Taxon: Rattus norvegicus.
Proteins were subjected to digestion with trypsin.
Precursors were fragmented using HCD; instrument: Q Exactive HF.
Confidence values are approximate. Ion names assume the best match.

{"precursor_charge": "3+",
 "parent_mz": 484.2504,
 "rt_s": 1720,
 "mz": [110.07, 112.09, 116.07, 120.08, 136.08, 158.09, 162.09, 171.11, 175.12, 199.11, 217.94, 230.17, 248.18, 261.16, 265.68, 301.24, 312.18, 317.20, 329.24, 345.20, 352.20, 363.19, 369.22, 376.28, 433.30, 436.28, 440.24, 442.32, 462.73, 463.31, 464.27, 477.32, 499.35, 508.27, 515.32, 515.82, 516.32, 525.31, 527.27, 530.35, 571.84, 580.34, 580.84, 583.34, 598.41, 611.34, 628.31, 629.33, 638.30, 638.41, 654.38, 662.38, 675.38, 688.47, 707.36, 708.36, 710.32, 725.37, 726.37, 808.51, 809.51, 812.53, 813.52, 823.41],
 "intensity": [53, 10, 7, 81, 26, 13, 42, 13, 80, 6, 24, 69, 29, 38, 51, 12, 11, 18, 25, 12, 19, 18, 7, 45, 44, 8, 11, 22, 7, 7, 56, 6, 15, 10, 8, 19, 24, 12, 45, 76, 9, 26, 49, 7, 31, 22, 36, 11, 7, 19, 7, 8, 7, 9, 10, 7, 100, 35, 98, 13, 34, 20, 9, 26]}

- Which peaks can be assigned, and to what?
  b4 (726.37) | imm(F) (120.08) | y1 (175.12) | cleaved tag (230.17) | b2 (464.27) | imm(H) (110.07) | y4 (527.27) | y5 (628.31) | y6 (725.37) | b5 (823.41) | b3 (611.34) | y6++ (363.19) | b1 (317.20) | y1-NH3 (158.09) | y2 (312.18) | y3 (440.24) | y6-H2O (707.36) | imm(R-NH3) (112.09) | a2 (436.28) | b4-H2O (708.36) | a3 (583.34)

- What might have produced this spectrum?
  [TMT6plex]-SFFDPTSQHR, confident, 99%

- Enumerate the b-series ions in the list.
  b1, b2, b3, b4 and b5.

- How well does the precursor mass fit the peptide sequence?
  By calculation the m/z is 484.2474, which means an error of +6.2 ppm.

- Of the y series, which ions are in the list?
  y1, y2, y3, y4, y5 and y6.

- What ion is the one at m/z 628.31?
  The m/z 628.31 peak is y5, meaning the last 5 residues (TSQHR), charge 1+.